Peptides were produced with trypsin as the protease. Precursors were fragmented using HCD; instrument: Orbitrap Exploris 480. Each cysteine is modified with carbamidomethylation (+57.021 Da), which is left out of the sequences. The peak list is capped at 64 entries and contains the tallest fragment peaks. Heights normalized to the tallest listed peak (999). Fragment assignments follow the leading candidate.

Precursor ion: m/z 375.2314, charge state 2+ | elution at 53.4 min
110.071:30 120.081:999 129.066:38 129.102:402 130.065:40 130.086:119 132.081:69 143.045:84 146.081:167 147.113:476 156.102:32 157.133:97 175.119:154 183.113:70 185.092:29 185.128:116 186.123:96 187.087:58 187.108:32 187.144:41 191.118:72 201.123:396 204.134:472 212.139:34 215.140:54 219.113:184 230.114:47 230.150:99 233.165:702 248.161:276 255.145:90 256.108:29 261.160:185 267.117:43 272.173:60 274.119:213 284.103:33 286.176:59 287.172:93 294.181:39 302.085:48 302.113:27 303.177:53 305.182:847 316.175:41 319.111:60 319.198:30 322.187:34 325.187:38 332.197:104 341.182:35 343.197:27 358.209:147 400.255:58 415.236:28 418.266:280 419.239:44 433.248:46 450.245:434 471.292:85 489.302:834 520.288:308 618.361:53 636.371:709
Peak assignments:
- y1, 147.11
- y2, 204.13
- y3, 305.18
- y4, 418.27
- y5, 489.30
- y6, 636.37
- b2, 261.16
- b3, 332.20
- y1-H2O, 129.10
- y1-NH3, 130.09
- y2-H2O, 186.12
- y2-NH3, 187.11
- y3-H2O, 287.17
- y4-H2O, 400.26
- y4-NH3^2, 201.12
- y5-H2O, 471.29
- y6-H2O, 618.36
- a2, 233.17
- int. AL-CO, 157.13
- int. AL, 185.13
- int. LT-CO, 187.14
- int. FA-CO, 191.12
- int. LT, 215.14
- int. FA, 219.11
- int. ALT, 286.18
- int. ALTG, 343.20
- immonium F, 120.08
Rank 1: IFALTGK
Match probability: 99%
Modifications: none; Molecular formula: C36H60N8O9; Calculated mass: 748.4483 Da; Share of listed intensity explained: 71%; From protein: NADH-quinone oxidoreductase subunit NuoF (nuoF, A0A857DMI9); Position in protein: 404-410; Taxon: Dehalobacter restrictus; Order taken from the database: none